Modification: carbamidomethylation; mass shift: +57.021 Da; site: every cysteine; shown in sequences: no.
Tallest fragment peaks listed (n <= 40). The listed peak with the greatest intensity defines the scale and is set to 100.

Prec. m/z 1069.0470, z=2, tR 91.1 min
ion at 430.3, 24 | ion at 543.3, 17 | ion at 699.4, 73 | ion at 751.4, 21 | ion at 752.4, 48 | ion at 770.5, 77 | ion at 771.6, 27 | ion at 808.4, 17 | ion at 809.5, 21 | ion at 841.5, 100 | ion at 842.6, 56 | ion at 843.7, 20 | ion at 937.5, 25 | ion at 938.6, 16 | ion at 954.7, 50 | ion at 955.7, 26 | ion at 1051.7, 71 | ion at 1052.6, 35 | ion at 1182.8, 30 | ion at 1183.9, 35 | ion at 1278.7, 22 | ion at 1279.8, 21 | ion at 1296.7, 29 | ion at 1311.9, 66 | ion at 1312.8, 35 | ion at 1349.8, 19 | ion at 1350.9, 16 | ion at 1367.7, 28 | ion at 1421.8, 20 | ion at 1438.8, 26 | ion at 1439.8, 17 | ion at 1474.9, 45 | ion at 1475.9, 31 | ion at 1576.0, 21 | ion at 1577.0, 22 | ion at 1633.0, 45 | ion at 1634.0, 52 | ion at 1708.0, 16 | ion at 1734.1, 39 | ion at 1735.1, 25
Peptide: FNAATGTYEDLLAAGVIDPAK
Estimated confidence: very strong, 99%
Modified residues: none | Elemental formula: C96H149N23O32 | Monoisotopic mass: 2136.0739 Da | Cleavages seen: 12 of 20 | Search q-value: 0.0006 | Protein: Chaperonin GroEL 2 (groEL2, Q1D2S1) | Protein's organism: Myxococcus xanthus | Neutral mass: 2136.079 Da | Peptide ends: one end was not made by the enzyme | Order taken from the database: F1-A4, D10-L11, G15-V16, D18-K21
Peak annotations: y4 430.3; y5 543.3; y7 699.4; y8 770.5; y8+i 771.6; b8-H2O 808.4; b8-NH3 809.5; y9 841.5; y9+i 842.6; b9-H2O 937.5; b9-H2O+i 938.6; y10 954.7; y10+i 955.7; y12 1182.8; b12-H2O 1278.7; b12-H2O+i 1279.8; b12 1296.7; y13 1311.9; y13+i 1312.8; b13-H2O 1349.8; b13-H2O+i 1350.9; b13 1367.7; b14-NH3 1421.8; b14 1438.8; b14+i 1439.8; y14 1474.9; y14+i 1475.9; y15 1576.0; b16-H2O 1577.0; y16 1633.0; y16+i 1634.0; b17 1708.0; y17 1734.1; y17+i 1735.1

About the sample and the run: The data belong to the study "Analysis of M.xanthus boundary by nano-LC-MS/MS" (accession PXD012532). Material from Myxococcus xanthus DK 1622 was analysed. Sample details: strain: DK1622; material: colony cells from interaction zone; medium: CTT agar (1.5%); pairing: wild type with wild type (non-boundary); genotype: wild type. The digestion used trypsin. The mass spectrometer used was LTQ Orbitrap Velos, with CID as the fragmentation method. Fragment m/z values are accurate only to about 0.5.